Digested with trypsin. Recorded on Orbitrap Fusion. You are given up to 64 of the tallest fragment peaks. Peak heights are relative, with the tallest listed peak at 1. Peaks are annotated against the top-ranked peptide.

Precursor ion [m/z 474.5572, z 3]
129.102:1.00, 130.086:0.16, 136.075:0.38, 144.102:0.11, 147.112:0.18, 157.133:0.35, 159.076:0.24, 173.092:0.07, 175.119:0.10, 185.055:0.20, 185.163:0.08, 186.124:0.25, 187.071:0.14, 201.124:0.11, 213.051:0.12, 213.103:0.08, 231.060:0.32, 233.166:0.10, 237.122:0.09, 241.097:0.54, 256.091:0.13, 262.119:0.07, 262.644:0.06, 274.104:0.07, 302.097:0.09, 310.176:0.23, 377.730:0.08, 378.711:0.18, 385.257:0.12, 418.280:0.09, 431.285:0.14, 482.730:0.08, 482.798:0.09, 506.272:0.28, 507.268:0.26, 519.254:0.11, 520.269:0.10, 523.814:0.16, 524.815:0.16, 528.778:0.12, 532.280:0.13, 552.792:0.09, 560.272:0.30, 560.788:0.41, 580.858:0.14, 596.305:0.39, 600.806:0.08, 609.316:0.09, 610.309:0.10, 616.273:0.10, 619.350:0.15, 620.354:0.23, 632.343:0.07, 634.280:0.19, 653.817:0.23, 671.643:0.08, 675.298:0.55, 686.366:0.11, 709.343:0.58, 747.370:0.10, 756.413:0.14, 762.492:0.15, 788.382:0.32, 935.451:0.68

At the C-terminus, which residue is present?
The residue is lysine (K).

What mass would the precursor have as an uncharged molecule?
The value is 1420.650 Da, the product of (m/z − 1.00728) and 3.

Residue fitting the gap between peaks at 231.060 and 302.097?
A difference of 71.037 is observed; it matches alanine (A), residue mass 71.037.

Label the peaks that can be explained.
y1+ at 147.112, y2+ at 310.176, y3++ at 237.122, y4+ at 560.272, y5+ at 675.298, y6+ at 788.382, y7+ at 935.451, y8++ at 532.280, y9++ at 560.788, y10++ at 596.305, y11++ at 653.817, b2+ at 231.060, b3+ at 302.097, b6+ at 634.280, b7+ at 747.370, y1-H2O+ at 129.102, y1-NH3+ at 130.086, b2-H2O+ at 213.051, b6-H2O+ at 616.273, a3+ at 274.104, imm Y at 136.075

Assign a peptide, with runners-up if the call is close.
DDAGKFLDSYYK
Match probability: 99%
Other contenders: nothing close

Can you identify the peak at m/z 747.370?
m/z 747.370 is b7+: the first 7 residues (DDAGKFL), charge 1+.